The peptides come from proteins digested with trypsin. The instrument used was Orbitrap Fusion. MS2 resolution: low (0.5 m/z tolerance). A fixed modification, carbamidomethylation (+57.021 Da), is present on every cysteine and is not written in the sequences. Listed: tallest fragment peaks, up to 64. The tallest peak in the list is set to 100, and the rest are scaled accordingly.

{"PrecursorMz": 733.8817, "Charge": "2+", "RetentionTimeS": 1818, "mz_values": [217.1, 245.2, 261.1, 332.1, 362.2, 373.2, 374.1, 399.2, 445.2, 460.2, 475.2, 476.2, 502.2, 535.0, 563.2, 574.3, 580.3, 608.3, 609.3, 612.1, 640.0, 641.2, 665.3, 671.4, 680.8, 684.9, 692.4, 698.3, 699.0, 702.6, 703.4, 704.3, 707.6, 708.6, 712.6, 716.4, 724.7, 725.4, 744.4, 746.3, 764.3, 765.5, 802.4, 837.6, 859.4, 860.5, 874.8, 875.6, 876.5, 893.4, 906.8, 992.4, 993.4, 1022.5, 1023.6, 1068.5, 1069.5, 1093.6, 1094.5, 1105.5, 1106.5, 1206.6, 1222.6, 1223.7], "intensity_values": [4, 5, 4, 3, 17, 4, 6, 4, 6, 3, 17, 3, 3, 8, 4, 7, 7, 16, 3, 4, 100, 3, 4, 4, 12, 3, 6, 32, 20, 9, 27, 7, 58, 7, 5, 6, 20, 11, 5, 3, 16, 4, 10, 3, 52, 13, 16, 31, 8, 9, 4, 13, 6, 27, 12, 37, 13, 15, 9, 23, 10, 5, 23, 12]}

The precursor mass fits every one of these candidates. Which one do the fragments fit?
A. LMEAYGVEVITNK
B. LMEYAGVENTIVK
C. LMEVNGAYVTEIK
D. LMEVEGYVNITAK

Answer: A
Looking at matched b and y ions, we get 21 for A, 14 for B, 5 for C and 5 for D.

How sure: high
Peak assignments: 217.1 (a2), 245.2 (b2), 261.1 (y2), 362.2 (y3), 374.1 (b3), 445.2 (b4), 475.2 (y4), 476.2 (y4 isotope), 574.3 (y5), 580.3 (a5), 608.3 (b5), 609.3 (b5 isotope), 665.3 (b6), 703.4 (y6), 704.3 (y6 isotope), 724.7 (prec-H2O 2+), 746.3 (b7-H2O), 764.3 (b7), 765.5 (b7 isotope), 802.4 (y7), 859.4 (y8), 860.5 (y8 isotope), 893.4 (b8), 992.4 (b9), 993.4 (b9 isotope), 1022.5 (y9), 1023.6 (y9 isotope), 1093.6 (y10), 1094.5 (y10 isotope), 1105.5 (b10), 1106.5 (b10 isotope), 1206.6 (b11), 1222.6 (y11), 1223.7 (y11 isotope)